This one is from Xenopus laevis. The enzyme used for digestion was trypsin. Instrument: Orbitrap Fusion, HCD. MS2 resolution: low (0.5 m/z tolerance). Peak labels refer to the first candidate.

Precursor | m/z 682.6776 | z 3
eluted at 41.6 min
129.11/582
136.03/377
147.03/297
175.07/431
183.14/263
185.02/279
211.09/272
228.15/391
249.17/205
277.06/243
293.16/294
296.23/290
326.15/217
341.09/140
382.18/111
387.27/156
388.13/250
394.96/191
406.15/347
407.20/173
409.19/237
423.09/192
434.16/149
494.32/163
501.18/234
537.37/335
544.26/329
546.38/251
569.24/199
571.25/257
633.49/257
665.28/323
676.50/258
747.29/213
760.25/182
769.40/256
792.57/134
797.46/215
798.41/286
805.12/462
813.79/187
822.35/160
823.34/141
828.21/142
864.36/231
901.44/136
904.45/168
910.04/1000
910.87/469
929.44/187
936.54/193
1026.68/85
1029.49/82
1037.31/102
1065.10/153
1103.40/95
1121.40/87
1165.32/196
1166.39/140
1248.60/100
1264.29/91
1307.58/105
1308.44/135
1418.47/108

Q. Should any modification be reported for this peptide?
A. No.

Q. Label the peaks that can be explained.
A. 175.07 -> y1+, 501.18 -> y5+, 864.36 -> y8+, 1121.40 -> y10+, 1307.58 -> y12+, 747.29 -> y14++, 805.12 -> y15++, 537.37 -> y15+++, 910.04 -> y17++, 228.15 -> b2+, 822.35 -> b15++, 936.54 -> b18++, 387.27 -> y4-NH3+, 211.09 -> b2-NH3+, 136.03 -> Y immonium

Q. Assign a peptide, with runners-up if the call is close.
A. VQPIDSVGEEKAYEPATGR
Reliability: near certain, 99%

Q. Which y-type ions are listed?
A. y1, y5, y8, y10, y12, y14, y15 and y17.

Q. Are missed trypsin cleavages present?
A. Cleavage did not occur after K11; the total is 1.